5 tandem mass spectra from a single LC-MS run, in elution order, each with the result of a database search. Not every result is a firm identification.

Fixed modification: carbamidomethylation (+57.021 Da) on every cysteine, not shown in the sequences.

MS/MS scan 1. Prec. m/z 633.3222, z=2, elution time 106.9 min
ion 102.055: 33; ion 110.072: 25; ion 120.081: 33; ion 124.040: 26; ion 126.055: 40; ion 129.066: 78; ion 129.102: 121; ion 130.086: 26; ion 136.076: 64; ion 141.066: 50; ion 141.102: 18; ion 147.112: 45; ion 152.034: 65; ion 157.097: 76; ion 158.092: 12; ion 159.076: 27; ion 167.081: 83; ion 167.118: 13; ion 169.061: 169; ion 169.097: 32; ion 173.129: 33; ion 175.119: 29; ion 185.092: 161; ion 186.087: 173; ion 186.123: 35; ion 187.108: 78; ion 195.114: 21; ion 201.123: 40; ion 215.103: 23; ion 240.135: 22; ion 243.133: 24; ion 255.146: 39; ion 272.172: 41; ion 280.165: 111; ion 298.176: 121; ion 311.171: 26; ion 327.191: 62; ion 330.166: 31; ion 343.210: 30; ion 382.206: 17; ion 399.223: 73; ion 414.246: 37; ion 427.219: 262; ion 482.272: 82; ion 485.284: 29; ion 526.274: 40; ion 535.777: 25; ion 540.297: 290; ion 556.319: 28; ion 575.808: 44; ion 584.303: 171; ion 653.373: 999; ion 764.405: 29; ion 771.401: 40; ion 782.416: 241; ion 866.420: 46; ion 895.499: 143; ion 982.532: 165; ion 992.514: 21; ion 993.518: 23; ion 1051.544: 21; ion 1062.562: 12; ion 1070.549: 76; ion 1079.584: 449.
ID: GQPSLEPAAAAPR with an M+1 precursor
P(correct): 90%
Bonds covered: 11 of 12
Assigned peaks: imm(E) at 102.055; internal PA-CO at 141.102; internal PS-CO at 157.097; a(2) at 158.092; internal PS-H2O at 167.081; b(2)-NH3 at 169.061; internal PA at 169.097; internal SL-CO at 173.129; y(1) at 175.119; internal PS at 185.092; b(2) at 186.087; internal SL at 201.123; internal PAA at 240.135; internal LE at 243.133; a(3) at 255.146; y(2) at 272.172; internal PSL-H2O at 280.165; internal PSL at 298.176; internal PAAA at 311.171; y(7)^2 at 327.191; internal SLE at 330.166; y(3) at 343.210; internal PAAAA at 382.206; y(4) at 414.246; internal PSLE at 427.219; y(5) at 485.284; y(11)^2 at 540.297; y(6) at 556.319; y(7) at 653.373; y(8)-H2O at 764.405; y(8) at 782.416; y(9) at 895.499; y(10) at 982.532; y(11)-NH3 at 1062.562; y(11) at 1079.584

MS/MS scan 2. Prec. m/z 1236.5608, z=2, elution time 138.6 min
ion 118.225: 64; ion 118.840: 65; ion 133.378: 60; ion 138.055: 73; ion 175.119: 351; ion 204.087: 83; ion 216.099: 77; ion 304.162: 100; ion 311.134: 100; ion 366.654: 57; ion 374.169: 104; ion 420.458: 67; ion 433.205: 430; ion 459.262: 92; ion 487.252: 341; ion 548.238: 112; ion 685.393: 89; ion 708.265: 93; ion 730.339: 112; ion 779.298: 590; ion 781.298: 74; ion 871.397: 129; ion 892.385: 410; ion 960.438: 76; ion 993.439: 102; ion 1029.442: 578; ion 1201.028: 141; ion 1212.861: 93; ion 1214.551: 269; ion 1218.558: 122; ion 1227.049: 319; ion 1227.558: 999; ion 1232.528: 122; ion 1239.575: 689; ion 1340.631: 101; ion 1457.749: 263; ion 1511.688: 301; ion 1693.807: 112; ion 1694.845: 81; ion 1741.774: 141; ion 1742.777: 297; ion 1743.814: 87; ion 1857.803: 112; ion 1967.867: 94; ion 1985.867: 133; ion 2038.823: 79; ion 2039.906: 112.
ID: ASTNIQDTEGNTPLHLACDEER with an M+1 precursor
P(correct): 70%
Alternatives: ASTNIQ[Deamidated]DTEGNTPLHLACDEER (prob. 15%)
Assigned peaks (top candidate): y(1) at 175.119; internal TN at 216.099; y(2) at 304.162; b(4) at 374.169; y(3) at 433.205; b(5) at 487.252; y(4) at 548.238; y(5) at 708.265; b(7) at 730.339; y(6) at 779.298; y(15)^2 at 871.397; y(7) at 892.385; b(9) at 960.438; y(8) at 1029.442; prec-H2O^2 at 1227.049; prec-NH3^2 at 1227.558; b(12) at 1232.528; y(10) at 1239.575; y(11) at 1340.631; y(13) at 1511.688; y(15) at 1741.774; y(15) M+1 at 1742.777; y(17)-NH3 at 1967.867

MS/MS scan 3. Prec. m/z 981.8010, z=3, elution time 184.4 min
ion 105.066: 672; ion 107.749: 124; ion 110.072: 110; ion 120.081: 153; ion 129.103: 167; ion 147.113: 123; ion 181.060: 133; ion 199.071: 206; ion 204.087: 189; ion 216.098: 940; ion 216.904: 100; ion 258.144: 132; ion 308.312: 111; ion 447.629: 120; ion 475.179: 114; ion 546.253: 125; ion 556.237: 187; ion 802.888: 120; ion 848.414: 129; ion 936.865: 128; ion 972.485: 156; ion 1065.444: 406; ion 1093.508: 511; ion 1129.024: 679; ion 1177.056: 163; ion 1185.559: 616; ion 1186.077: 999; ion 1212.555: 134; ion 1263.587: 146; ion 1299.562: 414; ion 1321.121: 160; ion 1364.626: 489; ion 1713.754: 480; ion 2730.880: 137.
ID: SQSN[Deamidated]GVLATENKPLGFSFGCSSAQEAQK
P(correct): 90%
Bonds covered: 11 of 27
Assigned peaks: imm(F) at 120.081; y(1)-H2O at 129.103; y(1) at 147.113; b(2)-NH3 at 199.071; b(2) at 216.098; y(2)-NH3 at 258.144; b(5) at 475.179; b(6)-H2O at 556.237; y(8) at 848.414; y(10) at 1065.444; y(20)^2 at 1093.508; y(21)^2 at 1129.024; y(22)-NH3^2 at 1177.056; y(22)^2 at 1185.559; y(11) at 1212.555; y(12) at 1299.562; y(25)^2 at 1321.121; y(26)^2 at 1364.626

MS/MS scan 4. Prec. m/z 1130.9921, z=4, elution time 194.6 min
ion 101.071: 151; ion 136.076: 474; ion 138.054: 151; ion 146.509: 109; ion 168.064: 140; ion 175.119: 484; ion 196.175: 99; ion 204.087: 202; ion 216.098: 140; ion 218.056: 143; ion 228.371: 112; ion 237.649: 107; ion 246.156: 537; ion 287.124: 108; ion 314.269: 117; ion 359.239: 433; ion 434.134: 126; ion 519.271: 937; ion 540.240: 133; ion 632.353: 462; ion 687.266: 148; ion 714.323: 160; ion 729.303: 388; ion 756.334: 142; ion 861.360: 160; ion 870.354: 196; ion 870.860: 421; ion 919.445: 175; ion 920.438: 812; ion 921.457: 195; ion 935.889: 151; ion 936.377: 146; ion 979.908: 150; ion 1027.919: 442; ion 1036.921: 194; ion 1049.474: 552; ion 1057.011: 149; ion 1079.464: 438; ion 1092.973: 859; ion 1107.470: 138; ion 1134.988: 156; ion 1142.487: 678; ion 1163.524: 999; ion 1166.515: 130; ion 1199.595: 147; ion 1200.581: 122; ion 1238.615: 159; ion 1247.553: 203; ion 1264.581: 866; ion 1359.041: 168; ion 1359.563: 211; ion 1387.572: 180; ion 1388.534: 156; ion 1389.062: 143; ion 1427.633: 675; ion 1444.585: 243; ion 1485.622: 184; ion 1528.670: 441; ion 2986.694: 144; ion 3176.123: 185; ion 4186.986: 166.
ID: [Acetyl]-MPICEHM[Oxidation]VESPTCSQMSNLVCGTDGLTYTNECQLCLAR
P(correct): 45%
Alternatives: [Acetyl]-M[Oxidation]PICEHMVESPTCSQMSNLVCGTDGLTYTNECQLCLAR (prob. 30%); [Acetyl]-MPICEHMVESPTCSQM[Oxidation]SNLVCGTDGLTYTNECQLCLAR (prob. 15%)
These differ only in where the modification sits.
Assigned peaks (top candidate): imm(Q) at 101.071; imm(Y) at 136.076; y(1) at 175.119; internal SQ at 216.098; y(2) at 246.156; y(3) at 359.239; internal CGTD at 434.134; y(4) at 519.271; y(5) at 632.353; y(11)^2 at 714.323; y(12)-NH3^2 at 756.334; y(7) at 920.438; y(8) at 1049.474; y(19)-NH3^2 at 1107.470; y(9) at 1163.524; y(10)-NH3 at 1247.553; y(10) at 1264.581; y(11) at 1427.633; y(12) at 1528.670

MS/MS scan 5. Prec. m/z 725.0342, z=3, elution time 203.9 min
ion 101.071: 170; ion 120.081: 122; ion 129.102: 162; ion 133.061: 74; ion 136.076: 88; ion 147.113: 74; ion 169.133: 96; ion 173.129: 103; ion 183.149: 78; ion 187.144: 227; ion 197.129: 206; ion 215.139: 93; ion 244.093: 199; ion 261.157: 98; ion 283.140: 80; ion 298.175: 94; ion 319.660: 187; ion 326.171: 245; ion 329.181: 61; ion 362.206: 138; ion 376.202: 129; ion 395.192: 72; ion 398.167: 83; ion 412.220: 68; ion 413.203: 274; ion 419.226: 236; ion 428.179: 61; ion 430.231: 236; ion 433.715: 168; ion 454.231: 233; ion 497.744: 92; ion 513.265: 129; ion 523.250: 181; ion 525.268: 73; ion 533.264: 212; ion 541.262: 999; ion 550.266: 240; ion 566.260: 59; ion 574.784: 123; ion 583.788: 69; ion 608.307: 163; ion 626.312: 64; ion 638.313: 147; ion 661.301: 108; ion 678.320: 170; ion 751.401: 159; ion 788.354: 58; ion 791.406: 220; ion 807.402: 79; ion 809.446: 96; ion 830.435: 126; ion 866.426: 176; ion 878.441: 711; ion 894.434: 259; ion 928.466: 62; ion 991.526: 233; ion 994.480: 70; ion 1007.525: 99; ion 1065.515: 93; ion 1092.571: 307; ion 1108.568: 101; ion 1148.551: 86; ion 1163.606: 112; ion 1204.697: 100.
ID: [Acetyl]-LGTDQPLDQATISLQMGTNK
P(correct): 99%
Bonds covered: 11 of 19
Assigned peaks: imm(Q) at 101.071; y(1)-H2O at 129.102; y(1) at 147.113; y(2) at 261.157; internal PLD at 326.171; internal SLQ at 329.181; y(3) at 362.206; y(4) at 419.226; internal DQPL at 454.231; internal PLDQA at 525.268; y(5) at 550.266; internal PLDQAT at 626.312; y(6)-NH3 at 661.301; y(6) at 678.320; y(7) at 791.406; y(8) at 878.441; y(9) at 991.526; y(10) at 1092.571; y(11) at 1163.606

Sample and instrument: Origin (species): Homo sapiens. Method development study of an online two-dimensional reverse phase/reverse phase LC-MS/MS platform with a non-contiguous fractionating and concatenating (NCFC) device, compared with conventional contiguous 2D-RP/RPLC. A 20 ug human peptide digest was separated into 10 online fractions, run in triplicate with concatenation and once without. The sample: fraction: 08. The digestion used trypsin. Fragmentation = HCD.